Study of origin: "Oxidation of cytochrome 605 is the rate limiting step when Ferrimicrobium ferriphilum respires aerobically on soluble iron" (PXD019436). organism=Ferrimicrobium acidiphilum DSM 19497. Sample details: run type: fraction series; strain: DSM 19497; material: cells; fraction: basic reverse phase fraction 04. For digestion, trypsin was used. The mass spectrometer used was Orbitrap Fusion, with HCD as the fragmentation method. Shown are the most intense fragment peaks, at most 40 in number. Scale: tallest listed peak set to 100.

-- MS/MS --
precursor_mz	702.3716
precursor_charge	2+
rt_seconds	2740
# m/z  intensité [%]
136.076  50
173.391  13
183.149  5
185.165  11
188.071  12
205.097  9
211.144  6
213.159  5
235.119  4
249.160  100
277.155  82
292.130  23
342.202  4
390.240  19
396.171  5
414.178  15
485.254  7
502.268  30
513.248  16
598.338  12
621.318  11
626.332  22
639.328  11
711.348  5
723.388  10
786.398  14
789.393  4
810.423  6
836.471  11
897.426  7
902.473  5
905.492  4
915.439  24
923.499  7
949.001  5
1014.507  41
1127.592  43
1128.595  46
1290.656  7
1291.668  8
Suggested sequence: LYLVEFHPISW, probability 0.99
Formula: C71H98N14O16
Mass error: +0.1 ppm
Explained intensity: 84%
Backbone bonds with an ion: 9 of 10
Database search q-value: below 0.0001
Source protein: Ubiquinone biosynthesis O-methyltransferase (ubiG2, A0A0D8FUY8)
Location: 151-161
Species: Ferrimicrobium acidiphilum
Explained peaks:
249.160  a2
277.155  b2
136.076  immonium Y
1128.595  y9 isotope
1127.592  y9
1014.507  y8
502.268  y4
915.439  y7
292.130  y2
390.240  b3
513.248  internal VEFH
414.178  internal EFH
786.398  y6
185.165  internal LV-CO
639.328  y5
621.318  y5-H2O
205.097  y1
1291.668  y10 isotope
1290.656  y10
897.426  y7-H2O
211.144  internal PI
183.149  internal PI-CO
213.159  internal LV
902.473  b7
396.171  internal EFH-H2O
342.202  internal LVE
235.119  internal HP